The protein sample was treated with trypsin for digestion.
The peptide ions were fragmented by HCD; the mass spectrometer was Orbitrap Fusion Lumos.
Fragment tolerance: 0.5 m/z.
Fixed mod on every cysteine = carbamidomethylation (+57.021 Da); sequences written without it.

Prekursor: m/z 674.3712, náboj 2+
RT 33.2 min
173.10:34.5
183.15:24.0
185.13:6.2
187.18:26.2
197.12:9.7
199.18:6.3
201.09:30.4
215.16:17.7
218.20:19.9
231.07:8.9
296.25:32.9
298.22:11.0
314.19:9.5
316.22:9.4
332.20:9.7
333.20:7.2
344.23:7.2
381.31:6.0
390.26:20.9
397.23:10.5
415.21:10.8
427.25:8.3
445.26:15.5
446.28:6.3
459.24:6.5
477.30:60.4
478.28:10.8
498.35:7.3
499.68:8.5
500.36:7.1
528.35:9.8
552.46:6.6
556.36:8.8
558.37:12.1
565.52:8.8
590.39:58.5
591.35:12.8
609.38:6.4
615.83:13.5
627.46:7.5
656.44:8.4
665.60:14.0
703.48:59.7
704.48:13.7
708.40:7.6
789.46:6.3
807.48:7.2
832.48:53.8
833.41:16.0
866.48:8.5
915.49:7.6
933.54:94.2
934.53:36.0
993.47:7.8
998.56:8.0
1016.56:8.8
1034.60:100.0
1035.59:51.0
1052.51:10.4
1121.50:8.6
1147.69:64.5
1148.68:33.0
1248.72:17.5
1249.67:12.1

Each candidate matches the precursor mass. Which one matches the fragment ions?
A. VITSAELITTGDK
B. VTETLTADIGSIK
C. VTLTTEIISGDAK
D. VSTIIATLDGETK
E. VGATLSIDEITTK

C. Matches among the b and y ions: 3 for A, 6 for B, 14 for C, 2 for D and 2 for E.

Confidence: 99%
Assigned peaks:
  173.10 a2
  183.15 b2-H2O
  201.09 b2
  218.20 y2
  314.19 b3
  316.22 y3-NH3
  333.20 y3
  390.26 y4
  397.23 b4-H2O
  415.21 b4
  459.24 y5-H2O
  477.30 y5
  478.28 y5 isotope
  498.35 b5-H2O
  565.52 y11-H2O++
  590.39 y6
  591.35 y6 isotope
  627.46 b6-H2O
  665.60 precursor-H2O++
  703.48 y7
  704.48 y7 isotope
  832.48 y8
  833.41 y8 isotope
  915.49 y9-H2O
  933.54 y9
  934.53 y9 isotope
  998.56 b10-NH3
  1016.56 y10-H2O
  1034.60 y10
  1035.59 y10 isotope
  1147.69 y11
  1148.68 y11 isotope
  1248.72 y12
  1249.67 y12 isotope